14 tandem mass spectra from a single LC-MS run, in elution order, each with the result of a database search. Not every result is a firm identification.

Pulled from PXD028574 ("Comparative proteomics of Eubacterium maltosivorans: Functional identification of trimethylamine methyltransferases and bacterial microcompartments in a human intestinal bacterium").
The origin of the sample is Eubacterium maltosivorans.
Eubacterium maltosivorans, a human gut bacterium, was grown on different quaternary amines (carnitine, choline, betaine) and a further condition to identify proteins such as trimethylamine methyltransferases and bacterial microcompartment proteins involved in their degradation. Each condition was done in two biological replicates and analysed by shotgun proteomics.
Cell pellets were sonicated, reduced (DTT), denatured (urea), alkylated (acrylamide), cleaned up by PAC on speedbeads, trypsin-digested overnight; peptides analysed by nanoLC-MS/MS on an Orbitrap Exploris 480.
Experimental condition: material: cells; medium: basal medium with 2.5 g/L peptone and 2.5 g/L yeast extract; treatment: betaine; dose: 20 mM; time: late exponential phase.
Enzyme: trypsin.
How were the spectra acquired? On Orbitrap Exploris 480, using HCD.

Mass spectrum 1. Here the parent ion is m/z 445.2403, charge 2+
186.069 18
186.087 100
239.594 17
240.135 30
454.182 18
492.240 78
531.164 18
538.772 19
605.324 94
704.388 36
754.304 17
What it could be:
* ANVLETSR (very likely)
Molecular formula: C36H64N12O14
Mass error: -0.5 ppm
Explained intensity: 69%
Cleavages seen: 3 of 7
Order not fixed by the main ion series: A1-N2, E5-R8
Fragment matches: 186.087: b2; 605.324: y5; 492.240: y4; 704.388: y6

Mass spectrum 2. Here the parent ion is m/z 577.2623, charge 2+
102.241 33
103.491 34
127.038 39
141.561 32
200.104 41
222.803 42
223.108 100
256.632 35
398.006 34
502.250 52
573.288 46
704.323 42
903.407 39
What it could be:
* SYAQMAPEEK (very likely)
Molecular formula: C49H76N12O18S
Mass error: -1.8 ppm
Explained intensity: 56%
Cleavages seen: 4 of 9
Order not fixed by the main ion series: S1-Y2, A3-Q4, P7-K10
Fragment matches: 223.108: a2; 502.250: y4; 573.288: y5; 704.323: y6; 200.104: int. AQ; 903.407: y8

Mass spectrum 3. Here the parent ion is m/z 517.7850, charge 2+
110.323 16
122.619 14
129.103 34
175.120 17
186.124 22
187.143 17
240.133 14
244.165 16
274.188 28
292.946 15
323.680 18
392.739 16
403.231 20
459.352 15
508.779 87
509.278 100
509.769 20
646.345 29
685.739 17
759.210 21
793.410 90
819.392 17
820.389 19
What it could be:
* QLFKDEVR (near certain)
Molecular formula: C46H75N13O14
Mass error: -0.2 ppm
Explained intensity: 41%
Cleavages seen: 4 of 7
Order not fixed by the main ion series: Q1-F3, K4-D5
Fragment matches: 509.278: parent-NH3++; 508.779: parent-H2O++; 274.188: y2; 403.231: y3; 323.680: y5++; 175.120: y1

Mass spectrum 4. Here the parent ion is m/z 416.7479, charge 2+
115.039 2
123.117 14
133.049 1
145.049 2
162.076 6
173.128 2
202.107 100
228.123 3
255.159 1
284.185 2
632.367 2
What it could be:
* SITVREK (toss-up)
Fragment matches: 632.367: y5; 173.128: a2

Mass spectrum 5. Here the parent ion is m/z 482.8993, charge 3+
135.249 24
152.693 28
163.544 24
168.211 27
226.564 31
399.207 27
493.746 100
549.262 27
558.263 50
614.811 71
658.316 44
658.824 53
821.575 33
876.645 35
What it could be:
* MSLEPMNPSERR (very likely)
Molecular formula: C58H99N19O20S2
Mass error: +0.4 ppm
Explained intensity: 60%
Cleavages seen: 4 of 11
Order not fixed by the main ion series: L3-E4, M6-R12
Fragment matches: 493.746: y8++; 614.811: y10++; 658.824: y11++ iso1; 558.263: b5; 658.316: y11++; 549.262: y9-H2O++

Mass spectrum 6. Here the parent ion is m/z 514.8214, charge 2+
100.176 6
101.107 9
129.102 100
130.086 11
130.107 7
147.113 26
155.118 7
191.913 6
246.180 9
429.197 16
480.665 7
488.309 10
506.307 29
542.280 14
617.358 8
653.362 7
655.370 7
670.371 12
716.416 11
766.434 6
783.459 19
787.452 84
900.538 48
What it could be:
* KLAVEEIVK (near certain)
Molecular formula: C47H85N11O14
Mass error: +0.5 ppm
Explained intensity: 90%
Cleavages seen: 8 of 8
Order not fixed by the main ion series: none
Fragment matches: 129.102: y1-H2O; 787.452: y7; 900.538: y8; 506.307: parent-NH3++; 147.113: y1; 783.459: b7; 429.197: int. AVEE; 670.371: b6; 130.086: y1-NH3; 716.416: y6; 488.309: y4; 101.107: a1; 246.180: y2; 617.358: y5; 653.362: b6-NH3; 130.107: y1-H2O iso1; 766.434: b7-NH3

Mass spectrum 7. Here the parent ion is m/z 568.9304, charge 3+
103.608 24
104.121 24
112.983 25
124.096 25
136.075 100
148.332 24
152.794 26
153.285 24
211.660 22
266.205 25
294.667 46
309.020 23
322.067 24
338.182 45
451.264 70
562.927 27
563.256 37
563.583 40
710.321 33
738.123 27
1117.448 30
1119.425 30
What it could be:
* YFRNEYEDHIYR (very likely)
Molecular formula: C78H105N21O23
Mass error: +0.1 ppm
Explained intensity: 52%
Cleavages seen: 4 of 11
Order not fixed by the main ion series: Y1-E5, Y6-D8, Y11-R12
Fragment matches: 136.075: immonium Y; 451.264: y3; 294.667: y4++; 338.182: y2; 563.256: parent-NH3+++; 710.321: b5; 1117.448: b8; 562.927: parent-H2O+++

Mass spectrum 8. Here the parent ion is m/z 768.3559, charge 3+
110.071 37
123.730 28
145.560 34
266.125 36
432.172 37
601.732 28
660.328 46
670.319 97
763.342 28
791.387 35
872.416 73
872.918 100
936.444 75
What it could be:
* YMHQYNFPGYSVGEARPMR (toss-up)
Fragment matches: 872.918: y15++ iso1; 670.319: y17+++; 936.444: y16++; 872.416: y15++; 660.328: y12++; 110.071: immonium H; 432.172: b3; 266.125: int. HQ

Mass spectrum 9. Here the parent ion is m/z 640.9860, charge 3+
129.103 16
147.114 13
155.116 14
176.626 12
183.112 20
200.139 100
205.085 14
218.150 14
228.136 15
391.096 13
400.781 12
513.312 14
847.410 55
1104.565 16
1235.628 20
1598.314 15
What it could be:
* NITDLEMAAQDKEMIAK (very likely)
Molecular formula: C80H137N21O29S2
Mass error: +1.5 ppm
Explained intensity: 69%
Cleavages seen: 5 of 16
Order not fixed by the main ion series: N1-I2, T3-E6, A8-I15
Fragment matches: 200.139: a2; 847.410: y15++; 1235.628: y11; 1104.565: y10; 129.103: y1-H2O; 228.136: b2; 218.150: y2; 147.114: y1

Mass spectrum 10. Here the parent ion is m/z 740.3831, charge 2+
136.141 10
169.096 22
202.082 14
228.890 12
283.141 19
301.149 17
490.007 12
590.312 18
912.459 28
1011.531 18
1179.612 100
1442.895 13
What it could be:
* NSVPAVGFSIGFER (very likely)
Molecular formula: C67H102N18O20
Mass error: -0.1 ppm
Explained intensity: 83%
Cleavages seen: 4 of 13
Order not fixed by the main ion series: N1-S2, P4-A5, G7-R14
Fragment matches: 1179.612: y11; 912.459: y8; 169.096: int. PA; 283.141: b3-H2O; 1011.531: y9; 590.312: y11++; 301.149: b3; 202.082: b2

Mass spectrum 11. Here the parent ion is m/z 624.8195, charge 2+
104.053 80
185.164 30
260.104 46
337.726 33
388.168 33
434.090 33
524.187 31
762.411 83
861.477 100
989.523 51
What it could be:
* AGMQVMELLEK (very likely)
Molecular formula: C53H93N13O17S2
Mass error: -0.7 ppm
Explained intensity: 76%
Cleavages seen: 3 of 10
Order not fixed by the main ion series: A1-M3, M6-K11
Fragment matches: 861.477: y7; 762.411: y6; 104.053: immonium M; 989.523: y8; 260.104: b3; 388.168: b4

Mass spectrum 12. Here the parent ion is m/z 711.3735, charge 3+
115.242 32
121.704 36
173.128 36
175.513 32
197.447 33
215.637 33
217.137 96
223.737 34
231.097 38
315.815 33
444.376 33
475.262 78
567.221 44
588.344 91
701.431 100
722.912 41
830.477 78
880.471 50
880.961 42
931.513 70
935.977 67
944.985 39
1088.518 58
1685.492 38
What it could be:
* KMIQAEDSQGLTEILSNVR (very likely)
Molecular formula: C89H154N26O32S
Mass error: +2.0 ppm
Explained intensity: 39%
Cleavages seen: 6 of 18
Order not fixed by the main ion series: K1-G10, S16-R19
Fragment matches: 701.431: y6; 588.344: y5; 475.262: y4; 830.477: y7; 931.513: y8; 1088.518: b10

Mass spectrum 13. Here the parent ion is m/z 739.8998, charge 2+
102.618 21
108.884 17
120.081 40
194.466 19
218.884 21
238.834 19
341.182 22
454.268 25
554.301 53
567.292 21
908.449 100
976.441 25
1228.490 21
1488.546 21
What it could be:
* SGLTLVPDAAPYFK (toss-up)
Fragment matches: 908.449: y8; 554.301: y4; 120.081: immonium F; 454.268: b5-H2O; 341.182: b4-H2O

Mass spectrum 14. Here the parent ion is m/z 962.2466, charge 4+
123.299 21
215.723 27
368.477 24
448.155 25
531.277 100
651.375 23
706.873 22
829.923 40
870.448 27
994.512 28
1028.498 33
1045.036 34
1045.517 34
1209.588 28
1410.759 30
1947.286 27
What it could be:
* LDTPKDKFTIGIVDDVTFTSLEVTDNIHTVPEGTK (toss-up)
Fragment matches: 531.277: y5; 829.923: b15++; 1045.517: b19-NH3++; 1045.036: y19++; 994.512: y18++; 1209.588: y22++; 870.448: y16++